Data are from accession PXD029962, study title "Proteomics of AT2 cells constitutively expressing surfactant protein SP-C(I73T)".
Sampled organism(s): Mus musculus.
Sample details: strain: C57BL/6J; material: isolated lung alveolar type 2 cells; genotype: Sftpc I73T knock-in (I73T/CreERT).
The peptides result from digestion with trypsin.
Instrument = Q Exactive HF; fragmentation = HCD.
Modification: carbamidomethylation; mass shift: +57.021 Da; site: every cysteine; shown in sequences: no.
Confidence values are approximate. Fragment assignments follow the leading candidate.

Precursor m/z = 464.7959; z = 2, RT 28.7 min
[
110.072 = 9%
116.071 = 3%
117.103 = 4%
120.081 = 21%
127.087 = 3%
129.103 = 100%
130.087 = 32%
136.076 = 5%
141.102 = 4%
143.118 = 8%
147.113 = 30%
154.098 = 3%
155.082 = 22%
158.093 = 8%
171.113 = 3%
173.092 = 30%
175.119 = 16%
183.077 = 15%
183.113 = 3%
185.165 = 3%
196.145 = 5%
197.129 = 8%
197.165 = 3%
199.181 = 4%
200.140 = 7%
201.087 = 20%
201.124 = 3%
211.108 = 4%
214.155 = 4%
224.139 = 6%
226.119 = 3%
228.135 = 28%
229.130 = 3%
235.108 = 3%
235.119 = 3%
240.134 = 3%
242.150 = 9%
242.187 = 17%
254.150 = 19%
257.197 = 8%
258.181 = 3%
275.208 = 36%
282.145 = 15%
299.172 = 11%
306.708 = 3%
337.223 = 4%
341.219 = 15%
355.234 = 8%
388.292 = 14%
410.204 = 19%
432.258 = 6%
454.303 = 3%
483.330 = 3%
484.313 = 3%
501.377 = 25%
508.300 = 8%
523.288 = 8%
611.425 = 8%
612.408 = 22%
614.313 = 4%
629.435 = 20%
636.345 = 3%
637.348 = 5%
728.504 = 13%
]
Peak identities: 147.113 (y1), 275.208 (y2), 388.292 (y3), 501.377 (y4), 629.435 (y5), 728.504 (y6), 201.087 (b2), 129.103 (y1-H2O), 130.087 (y1-NH3), 257.197 (y2-H2O), 258.181 (y2-NH3), 612.408 (y5-NH3), 306.708 (y5-NH3++), 183.077 (b2-H2O), 282.145 (b3-H2O), 410.204 (b4-H2O), 523.288 (b5-H2O), 173.092 (a2), 143.118 (int AV-CO), 171.113 (int AV), 200.140 (int VQ-CO), 214.155 (int QL-CO), 228.135 (int VQ), 242.150 (int QL), 242.187 (int LK), 299.172 (int AVQ), 341.219 (int VQL), 355.234 (int QLL), 454.303 (int VQLL), 483.330 (int QLLK)
ID: EAVQLLKK [firm]
Mods: none | Formula: C42H77N11O12 | Calculated monoisotopic mass: 927.5753 Da | Error: +2.1 ppm | Explained intensity: 72% | Cleavages seen: 6 of 7 | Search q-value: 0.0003 | Stretches of unproven order: E1-A2